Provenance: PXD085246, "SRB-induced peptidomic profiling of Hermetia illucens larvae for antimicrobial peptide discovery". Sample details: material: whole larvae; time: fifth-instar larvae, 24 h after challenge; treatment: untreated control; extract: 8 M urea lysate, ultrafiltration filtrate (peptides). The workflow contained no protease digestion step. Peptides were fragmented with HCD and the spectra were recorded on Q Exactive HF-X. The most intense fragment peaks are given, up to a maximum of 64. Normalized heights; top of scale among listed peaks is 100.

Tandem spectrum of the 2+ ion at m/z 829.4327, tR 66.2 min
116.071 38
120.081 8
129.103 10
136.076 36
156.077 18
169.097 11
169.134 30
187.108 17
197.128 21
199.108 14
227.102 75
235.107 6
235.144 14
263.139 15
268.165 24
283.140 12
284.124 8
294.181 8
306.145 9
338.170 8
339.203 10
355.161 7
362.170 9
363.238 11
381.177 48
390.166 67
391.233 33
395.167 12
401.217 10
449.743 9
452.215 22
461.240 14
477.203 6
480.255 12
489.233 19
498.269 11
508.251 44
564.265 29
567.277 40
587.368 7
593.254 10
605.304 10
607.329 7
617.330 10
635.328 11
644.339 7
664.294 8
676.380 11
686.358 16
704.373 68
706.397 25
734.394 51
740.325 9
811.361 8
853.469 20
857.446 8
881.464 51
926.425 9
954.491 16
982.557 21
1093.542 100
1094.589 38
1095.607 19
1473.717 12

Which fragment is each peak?
136.076 → immonium Y
294.181 → PVP internal
338.170 → y3
390.166 → PEY internal
391.233 → PVPP internal
395.167 → b4
401.217 → b8^2
449.743 → b9^2
480.255 → a5
489.233 → VPEY internal
498.269 → b10^2
508.251 → b5
564.265 → y5
605.304 → b6
617.330 → PPPVPE internal
676.380 → a7
686.358 → b7-H2O
704.373 → b7
857.446 → y8
954.491 → y9

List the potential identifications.
EGAHLPVPPPVPEYVG
Probability: 99%

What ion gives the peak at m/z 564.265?
That peak, m/z 564.265, is y5: the last 5 residues (PEYVG), charge 1+.